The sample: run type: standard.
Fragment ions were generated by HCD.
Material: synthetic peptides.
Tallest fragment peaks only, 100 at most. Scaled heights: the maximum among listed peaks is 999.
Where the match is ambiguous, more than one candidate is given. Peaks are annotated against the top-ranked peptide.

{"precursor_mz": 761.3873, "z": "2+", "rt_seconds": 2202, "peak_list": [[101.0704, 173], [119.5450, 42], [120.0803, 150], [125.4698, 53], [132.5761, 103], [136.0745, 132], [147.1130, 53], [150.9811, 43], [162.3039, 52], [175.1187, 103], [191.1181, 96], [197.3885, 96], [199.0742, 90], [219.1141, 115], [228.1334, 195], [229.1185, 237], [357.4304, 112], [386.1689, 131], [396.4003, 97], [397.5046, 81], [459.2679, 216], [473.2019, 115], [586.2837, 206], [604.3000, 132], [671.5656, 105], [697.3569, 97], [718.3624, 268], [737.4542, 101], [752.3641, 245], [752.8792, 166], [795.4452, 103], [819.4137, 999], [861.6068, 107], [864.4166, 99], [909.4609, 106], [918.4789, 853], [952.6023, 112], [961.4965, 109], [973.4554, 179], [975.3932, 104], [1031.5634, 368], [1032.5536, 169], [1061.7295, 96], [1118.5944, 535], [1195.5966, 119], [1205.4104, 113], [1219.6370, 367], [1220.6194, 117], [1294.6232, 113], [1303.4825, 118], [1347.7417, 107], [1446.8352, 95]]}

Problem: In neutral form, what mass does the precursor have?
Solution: 1520.760 Da, which is the difference m/z − 1.00728 multiplied by 2.

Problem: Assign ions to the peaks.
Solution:
mz,ion
175.12,y1
459.27,y4
718.36,y6
819.41,y7
918.48,y8
1031.56,y9
1118.59,y10
1219.64,y11
604.30,b6
386.17,b4-H2O
473.20,b5-H2O
586.28,b6-H2O
752.88,prec-NH3++
101.07,imm Q

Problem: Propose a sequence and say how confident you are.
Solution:
* SSQTSLVTC[Carbamidomethyl]VNGLR (99%)

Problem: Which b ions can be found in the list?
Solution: b6.

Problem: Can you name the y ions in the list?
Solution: y1, y4, y6, y7, y8, y9, y10 and y11.

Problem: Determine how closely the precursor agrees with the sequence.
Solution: Compared with the calculated m/z (761.3881), the error amounts to -1.1 ppm.